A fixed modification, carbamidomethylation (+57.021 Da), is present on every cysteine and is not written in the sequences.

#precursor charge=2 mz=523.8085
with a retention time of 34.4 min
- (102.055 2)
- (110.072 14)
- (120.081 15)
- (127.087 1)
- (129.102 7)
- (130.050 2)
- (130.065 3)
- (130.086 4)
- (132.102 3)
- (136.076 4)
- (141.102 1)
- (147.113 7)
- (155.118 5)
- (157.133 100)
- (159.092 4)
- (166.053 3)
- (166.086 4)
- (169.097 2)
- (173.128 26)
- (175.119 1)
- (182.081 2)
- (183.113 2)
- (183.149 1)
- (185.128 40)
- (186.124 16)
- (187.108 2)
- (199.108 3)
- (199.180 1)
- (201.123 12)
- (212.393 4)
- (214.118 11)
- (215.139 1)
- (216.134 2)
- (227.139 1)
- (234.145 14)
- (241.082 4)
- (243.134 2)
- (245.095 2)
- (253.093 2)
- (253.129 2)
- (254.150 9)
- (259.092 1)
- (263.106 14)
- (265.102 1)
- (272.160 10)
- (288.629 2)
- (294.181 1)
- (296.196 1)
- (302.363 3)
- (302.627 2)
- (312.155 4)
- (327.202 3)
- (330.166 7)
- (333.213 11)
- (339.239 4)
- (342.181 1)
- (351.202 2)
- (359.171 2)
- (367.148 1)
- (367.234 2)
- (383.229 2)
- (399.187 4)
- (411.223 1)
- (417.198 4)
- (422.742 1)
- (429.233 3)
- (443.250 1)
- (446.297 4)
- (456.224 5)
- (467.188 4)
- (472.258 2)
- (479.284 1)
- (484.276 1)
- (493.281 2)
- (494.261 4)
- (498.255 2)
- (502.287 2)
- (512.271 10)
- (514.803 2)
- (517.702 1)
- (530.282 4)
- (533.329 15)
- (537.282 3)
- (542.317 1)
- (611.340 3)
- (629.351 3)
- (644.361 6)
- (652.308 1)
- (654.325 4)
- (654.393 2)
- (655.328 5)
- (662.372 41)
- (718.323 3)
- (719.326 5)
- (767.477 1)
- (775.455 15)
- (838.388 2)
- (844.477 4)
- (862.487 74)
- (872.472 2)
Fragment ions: y(1) 147.113, y(2) 234.145, y(3) 333.213, y(4) 446.297, y(5) 533.329, y(6) 662.372, y(7) 775.455, y(8) 862.487, b(2) 185.128, b(3) 272.160, y(1)-H2O 129.102, y(1)-NH3 130.086, y(2)-H2O 216.134, y(6)-H2O 644.361, y(8)-H2O 844.477, y(8)-H2O^2 422.742, y(9)-H2O^2 479.284, b(3)-H2O 254.150, b(4)-H2O 367.234, a(2) 157.133, precursor-H2O^2 514.803, internal-VS-H2O 169.097, internal-LS-CO 173.128, internal-LS-H2O 183.113, internal-VS 187.108, internal-LS 201.123, internal-IE-CO 215.139, internal-IE 243.134, internal-SIE-H2O 312.155, internal-SIE 330.166, internal-SIES 417.198, internal-ESLV 429.233, internal-LSIE 443.250, imm(E) 102.055
Proposed peptide: ALSIESLVSK
Posterior probability: 99%
Modified residues: none | Molecular formula: C46H83N11O16 | Calculated mass: 1045.6019 Da | Mass error: +0.5 ppm | Intensity explained: 66% | Bonds covered: 8 of 9 | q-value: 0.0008 | Residues the ladder does not order: A1-L2

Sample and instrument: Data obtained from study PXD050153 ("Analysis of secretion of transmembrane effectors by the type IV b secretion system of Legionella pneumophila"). The analysed material came from Legionella pneumophila. Proteins were subjected to digestion with trypsin. Tandem mass spectra were obtained on Q Exactive by means of HCD fragmentation.